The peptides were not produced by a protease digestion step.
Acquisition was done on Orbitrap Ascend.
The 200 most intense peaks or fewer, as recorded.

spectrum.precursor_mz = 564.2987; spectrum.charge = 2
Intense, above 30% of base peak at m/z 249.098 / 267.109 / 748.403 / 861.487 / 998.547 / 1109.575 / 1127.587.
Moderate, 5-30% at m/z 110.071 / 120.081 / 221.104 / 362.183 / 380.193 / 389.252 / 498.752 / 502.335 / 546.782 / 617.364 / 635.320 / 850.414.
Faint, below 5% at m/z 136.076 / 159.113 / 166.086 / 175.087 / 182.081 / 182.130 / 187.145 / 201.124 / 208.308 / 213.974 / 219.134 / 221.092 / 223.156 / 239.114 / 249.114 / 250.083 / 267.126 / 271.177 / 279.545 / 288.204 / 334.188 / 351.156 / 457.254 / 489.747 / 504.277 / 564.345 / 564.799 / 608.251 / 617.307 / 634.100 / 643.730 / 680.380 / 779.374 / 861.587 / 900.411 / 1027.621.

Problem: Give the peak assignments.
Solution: y2 +RL = 288.204, y3 +T = 389.252, y4 +L = 502.335, y5 +D = 617.364, y6 +M = 748.403, y7 +I = 861.487, y8 +H = 998.547, b2 +EH = 267.109, b3 +I = 380.193, b8++ = 498.752, y2-NH3 = 271.177, b2-H2O = 249.098, b3-H2O = 362.183, b5-H2O = 608.251, b8-H2O++ = 489.747, a2 = 239.114, precursor = 1127.587, imm. H = 110.071

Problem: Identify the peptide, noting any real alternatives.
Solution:
* EHIMDLTRL | near certain, 99%

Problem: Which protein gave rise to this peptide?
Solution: Cytoplasmic dynein 1 heavy chain 1 (DYNC1H1, Q14204), residues 2444 to 2452.